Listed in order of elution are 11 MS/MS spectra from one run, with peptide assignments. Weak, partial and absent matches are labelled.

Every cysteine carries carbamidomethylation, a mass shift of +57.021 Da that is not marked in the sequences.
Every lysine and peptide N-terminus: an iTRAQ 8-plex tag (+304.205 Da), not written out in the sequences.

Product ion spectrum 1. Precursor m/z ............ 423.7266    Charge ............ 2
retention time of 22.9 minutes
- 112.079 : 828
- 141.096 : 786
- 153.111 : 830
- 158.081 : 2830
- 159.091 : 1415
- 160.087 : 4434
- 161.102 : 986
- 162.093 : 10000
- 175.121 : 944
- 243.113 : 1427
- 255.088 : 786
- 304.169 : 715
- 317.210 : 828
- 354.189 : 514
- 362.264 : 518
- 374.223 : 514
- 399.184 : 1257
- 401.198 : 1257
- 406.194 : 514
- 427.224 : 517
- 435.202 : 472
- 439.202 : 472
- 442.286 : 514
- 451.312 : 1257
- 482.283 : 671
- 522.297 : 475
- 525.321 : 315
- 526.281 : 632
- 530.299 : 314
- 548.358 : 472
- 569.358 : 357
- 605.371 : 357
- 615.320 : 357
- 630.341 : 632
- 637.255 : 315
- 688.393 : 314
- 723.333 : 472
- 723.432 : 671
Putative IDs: no confident match
Precursor neutral mass: 845.439 Da

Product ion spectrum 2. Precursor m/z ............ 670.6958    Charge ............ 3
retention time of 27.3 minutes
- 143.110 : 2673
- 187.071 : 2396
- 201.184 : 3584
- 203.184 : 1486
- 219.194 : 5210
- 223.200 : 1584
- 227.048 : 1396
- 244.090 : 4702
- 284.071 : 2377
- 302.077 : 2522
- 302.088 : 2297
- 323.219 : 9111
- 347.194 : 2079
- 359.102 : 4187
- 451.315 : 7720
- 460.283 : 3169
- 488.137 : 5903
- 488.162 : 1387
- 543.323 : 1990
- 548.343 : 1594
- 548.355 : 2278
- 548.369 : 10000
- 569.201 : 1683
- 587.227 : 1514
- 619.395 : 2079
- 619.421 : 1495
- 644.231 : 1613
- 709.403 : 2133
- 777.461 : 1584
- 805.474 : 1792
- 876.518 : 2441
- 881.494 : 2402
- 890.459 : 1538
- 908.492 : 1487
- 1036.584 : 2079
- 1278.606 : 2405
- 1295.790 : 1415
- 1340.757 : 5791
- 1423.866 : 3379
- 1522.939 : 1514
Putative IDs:
1. CIWEGSSPGLAPK (prob. 35%)
2. something unlisted (prob. 65%)
Precursor neutral mass: 2009.066 Da
Peak annotations: 451.32 -> y1 | 548.37 -> y2 | 1278.61 -> b9

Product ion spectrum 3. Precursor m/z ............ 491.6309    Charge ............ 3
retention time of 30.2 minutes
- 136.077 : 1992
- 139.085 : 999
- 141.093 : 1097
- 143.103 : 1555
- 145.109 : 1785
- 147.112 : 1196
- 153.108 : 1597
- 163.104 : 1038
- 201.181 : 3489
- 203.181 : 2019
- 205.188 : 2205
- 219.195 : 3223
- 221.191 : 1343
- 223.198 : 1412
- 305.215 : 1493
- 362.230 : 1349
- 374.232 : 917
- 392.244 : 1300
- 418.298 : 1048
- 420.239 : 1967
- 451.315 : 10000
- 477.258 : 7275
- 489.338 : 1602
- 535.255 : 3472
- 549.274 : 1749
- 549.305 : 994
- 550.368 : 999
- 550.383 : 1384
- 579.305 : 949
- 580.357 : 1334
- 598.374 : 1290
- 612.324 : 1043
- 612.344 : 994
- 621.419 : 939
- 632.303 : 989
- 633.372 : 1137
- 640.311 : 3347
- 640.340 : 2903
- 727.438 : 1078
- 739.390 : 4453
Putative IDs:
1. GDYVLAVK (prob. 95%)
Protein match: Calponin-homology (CH) domain-containing protein (FLNB, A0ABI7YC43)
Precursor neutral mass: 1471.871 Da
Residues the ladder does not order: Y3-V4
Peak annotations: 451.32 -> y1 | 550.38 -> y2 | 621.42 -> y3 | 362.23 -> b1 | 477.26 -> b2 | 739.39 -> b4 | 612.32 -> a3 | 136.08 -> immonium Y

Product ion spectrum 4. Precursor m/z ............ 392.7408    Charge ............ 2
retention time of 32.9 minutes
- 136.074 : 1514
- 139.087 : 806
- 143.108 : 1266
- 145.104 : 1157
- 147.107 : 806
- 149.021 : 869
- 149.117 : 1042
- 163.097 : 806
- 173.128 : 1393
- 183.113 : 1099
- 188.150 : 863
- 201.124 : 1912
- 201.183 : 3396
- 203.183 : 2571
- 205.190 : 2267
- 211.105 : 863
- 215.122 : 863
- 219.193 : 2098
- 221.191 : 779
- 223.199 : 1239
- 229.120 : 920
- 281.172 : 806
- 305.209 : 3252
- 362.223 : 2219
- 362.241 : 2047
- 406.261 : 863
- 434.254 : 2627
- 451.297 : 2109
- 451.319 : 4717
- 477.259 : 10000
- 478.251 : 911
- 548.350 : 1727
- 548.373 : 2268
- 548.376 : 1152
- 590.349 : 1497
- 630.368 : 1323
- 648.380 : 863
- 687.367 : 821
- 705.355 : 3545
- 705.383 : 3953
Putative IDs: no peptide assigned
Precursor neutral mass: 783.467 Da

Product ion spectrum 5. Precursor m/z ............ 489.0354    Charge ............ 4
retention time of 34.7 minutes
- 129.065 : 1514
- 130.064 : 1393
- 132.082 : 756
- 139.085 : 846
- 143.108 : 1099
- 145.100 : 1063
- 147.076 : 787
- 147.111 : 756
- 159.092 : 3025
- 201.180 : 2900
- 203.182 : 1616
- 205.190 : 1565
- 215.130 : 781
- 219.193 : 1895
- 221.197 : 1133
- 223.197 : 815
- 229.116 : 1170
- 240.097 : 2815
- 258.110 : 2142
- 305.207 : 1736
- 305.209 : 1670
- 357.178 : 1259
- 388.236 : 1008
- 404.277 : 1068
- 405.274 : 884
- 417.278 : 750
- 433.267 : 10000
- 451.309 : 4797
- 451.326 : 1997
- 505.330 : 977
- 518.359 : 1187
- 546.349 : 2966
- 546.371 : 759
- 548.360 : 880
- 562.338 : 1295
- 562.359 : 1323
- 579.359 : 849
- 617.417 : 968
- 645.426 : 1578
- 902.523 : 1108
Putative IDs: no peptide assigned
Precursor neutral mass: 1952.112 Da

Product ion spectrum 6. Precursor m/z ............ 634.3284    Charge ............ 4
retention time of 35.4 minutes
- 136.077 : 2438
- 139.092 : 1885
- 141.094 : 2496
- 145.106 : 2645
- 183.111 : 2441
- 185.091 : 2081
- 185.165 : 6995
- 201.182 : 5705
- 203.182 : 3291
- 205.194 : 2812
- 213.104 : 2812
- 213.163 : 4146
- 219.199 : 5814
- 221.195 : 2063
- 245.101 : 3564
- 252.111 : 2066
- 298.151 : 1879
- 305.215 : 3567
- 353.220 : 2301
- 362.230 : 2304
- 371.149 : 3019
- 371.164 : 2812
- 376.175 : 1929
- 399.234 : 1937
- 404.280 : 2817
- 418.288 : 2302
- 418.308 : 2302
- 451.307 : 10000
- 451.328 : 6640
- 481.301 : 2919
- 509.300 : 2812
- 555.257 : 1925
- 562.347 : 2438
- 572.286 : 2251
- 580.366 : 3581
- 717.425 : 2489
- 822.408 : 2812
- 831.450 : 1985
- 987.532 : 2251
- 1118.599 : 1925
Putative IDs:
1. DYLAQIQTMESGLEAEK (prob. 45%)
2. something unlisted (prob. 55%)
Precursor neutral mass: 2533.284 Da
Peak annotations: 580.37 -> y2 | 562.35 -> y2-H2O | 1118.60 -> b7-H2O | 136.08 -> immonium Y | 305.22 -> whole tag

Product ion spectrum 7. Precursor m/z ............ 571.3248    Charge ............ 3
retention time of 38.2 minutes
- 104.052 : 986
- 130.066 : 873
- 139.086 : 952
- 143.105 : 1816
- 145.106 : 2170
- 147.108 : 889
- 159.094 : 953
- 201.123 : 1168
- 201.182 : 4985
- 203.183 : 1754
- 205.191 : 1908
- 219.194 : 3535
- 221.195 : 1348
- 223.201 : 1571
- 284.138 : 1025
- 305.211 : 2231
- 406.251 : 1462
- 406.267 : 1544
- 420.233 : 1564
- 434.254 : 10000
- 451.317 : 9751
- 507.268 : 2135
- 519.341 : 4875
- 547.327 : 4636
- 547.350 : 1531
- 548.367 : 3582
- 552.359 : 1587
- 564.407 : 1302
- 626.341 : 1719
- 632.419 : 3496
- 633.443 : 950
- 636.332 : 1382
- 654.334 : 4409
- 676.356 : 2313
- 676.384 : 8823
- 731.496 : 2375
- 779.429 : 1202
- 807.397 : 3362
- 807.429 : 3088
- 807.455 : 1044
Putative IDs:
1. EIEMLNNLK (prob. 65%)
2. something unlisted (prob. 35%)
Precursor neutral mass: 1710.953 Da
Peak annotations: 451.32 -> y1 | 564.41 -> y2 | 434.25 -> b1 | 547.35 -> b2 | 676.38 -> b3 | 807.43 -> b4 | 406.27 -> a1 | 519.34 -> a2 | 779.43 -> a4 | 104.05 -> immonium M

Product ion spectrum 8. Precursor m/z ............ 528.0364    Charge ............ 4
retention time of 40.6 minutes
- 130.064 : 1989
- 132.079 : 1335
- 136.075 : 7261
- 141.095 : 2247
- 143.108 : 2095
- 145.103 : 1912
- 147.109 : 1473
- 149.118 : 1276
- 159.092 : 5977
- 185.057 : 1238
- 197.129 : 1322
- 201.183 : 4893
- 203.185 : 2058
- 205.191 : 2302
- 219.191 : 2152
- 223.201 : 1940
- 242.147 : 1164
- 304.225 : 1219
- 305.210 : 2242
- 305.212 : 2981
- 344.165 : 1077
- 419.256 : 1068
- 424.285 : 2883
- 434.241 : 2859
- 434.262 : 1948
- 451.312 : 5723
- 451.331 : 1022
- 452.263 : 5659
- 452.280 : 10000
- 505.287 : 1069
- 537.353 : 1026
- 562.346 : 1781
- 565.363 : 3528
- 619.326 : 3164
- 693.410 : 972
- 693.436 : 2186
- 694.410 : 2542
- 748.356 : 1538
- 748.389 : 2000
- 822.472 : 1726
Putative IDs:
1. FLPFLQYDSDQK (prob. 35%)
2. something unlisted (prob. 65%)
Precursor neutral mass: 2108.116 Da
Peak annotations: 451.31 -> y1 | 694.41 -> y3 | 452.28 -> b1 | 565.36 -> b2 | 562.35 -> y2-NH3 | 424.29 -> a1 | 136.08 -> immonium Y | 305.21 -> whole tag

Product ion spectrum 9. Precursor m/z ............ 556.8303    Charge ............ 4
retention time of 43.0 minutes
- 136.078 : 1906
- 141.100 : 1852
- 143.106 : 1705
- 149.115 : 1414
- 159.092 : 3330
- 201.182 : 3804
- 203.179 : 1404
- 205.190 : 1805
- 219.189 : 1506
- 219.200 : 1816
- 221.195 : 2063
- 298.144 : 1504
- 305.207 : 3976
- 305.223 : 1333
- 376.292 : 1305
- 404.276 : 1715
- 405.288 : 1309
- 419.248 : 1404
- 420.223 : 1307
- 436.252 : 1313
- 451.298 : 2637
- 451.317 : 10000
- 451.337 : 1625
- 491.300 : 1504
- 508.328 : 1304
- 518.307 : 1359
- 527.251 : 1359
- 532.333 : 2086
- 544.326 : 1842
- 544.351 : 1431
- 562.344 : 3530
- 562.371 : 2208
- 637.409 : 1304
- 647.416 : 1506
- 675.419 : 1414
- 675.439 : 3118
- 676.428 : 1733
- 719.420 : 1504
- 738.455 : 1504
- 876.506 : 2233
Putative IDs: none found
Precursor neutral mass: 2223.292 Da

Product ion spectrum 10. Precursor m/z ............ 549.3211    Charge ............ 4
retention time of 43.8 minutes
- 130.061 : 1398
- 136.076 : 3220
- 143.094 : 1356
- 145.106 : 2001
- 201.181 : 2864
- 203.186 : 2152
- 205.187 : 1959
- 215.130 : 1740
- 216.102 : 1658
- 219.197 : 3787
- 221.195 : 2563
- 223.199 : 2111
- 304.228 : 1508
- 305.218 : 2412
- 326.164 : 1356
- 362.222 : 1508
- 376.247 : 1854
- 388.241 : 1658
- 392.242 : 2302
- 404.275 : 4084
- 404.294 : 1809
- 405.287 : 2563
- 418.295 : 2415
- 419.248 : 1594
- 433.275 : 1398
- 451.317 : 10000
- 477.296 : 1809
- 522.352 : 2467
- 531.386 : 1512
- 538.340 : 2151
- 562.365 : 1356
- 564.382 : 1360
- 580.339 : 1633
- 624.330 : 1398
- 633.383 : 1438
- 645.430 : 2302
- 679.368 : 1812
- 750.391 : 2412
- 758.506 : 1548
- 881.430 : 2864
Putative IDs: unidentified
Precursor neutral mass: 2193.255 Da

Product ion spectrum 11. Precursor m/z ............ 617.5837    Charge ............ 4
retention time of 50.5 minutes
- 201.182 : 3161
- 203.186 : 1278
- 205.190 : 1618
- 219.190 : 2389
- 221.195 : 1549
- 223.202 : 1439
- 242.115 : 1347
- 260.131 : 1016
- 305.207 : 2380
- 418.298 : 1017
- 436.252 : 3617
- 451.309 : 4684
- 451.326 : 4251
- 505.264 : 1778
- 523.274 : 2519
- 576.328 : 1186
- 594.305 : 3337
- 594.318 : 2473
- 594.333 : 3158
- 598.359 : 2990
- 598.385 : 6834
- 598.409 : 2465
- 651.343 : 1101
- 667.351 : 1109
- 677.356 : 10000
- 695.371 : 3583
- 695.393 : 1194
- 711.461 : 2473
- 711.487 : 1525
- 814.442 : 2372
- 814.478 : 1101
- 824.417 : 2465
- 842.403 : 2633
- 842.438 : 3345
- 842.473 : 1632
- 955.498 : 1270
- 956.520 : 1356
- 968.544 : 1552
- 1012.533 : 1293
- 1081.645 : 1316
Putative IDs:
1. MASSYAQEEIIRWFK (prob. 80%)
2. something unlisted (prob. 20%)
Precursor neutral mass: 2466.306 Da
Peak annotations: 598.39 -> y2 | 436.25 -> b1 | 594.32 -> b3 | 842.44 -> b12++

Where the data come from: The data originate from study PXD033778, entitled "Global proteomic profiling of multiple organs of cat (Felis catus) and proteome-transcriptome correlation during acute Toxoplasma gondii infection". The sample derives from Felis catus. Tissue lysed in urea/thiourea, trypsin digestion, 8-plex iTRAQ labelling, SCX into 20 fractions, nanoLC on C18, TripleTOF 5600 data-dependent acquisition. Proteolysis was carried out with trypsin. What were the spectra measured on? TripleTOF 5600.